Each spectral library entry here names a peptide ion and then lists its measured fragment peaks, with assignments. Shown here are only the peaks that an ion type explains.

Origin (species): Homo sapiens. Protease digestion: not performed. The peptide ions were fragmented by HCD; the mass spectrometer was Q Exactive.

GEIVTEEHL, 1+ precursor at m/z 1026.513
86.097  18% immonium L/I
110.072  33% immonium H
187.071  11% b_2
269.161  100% y_2
300.156  22% b_3
380.192  19% y_3-H2O
398.204  41% y_3
399.222  11% b_4
527.248  20% y_4
610.292  9% y_5-H2O
611.300  13% b_6-H2O
628.296  51% y_5
629.308  20% b_6
709.357  10% y_6-H2O
727.367  26% y_6
740.348  12% b_7-H2O
758.359  19% b_7
840.451  10% y_7
867.424  27% a_8
877.412  12% b_8-H2O
895.423  75% b_8
1008.505  41% precursor-H2O
P(correct): 99%

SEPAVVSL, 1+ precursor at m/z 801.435
70.066  33% immonium P
72.081  45% immonium V
86.097  89% immonium L/I
132.102  15% y_1
189.087  17% a_2
217.082  31% b_2
219.135  15% y_2
268.166  92% internal-PAV
314.135  11% b_3
367.163  20% b_4-H2O
367.234  67% internal-PAVV
385.172  46% b_4
454.267  19% internal-PAVVS
456.244  19% a_5
466.230  51% b_5-H2O
484.241  100% b_5
565.301  31% b_6-H2O
583.308  32% b_6
585.361  62% y_6
P(correct): 99%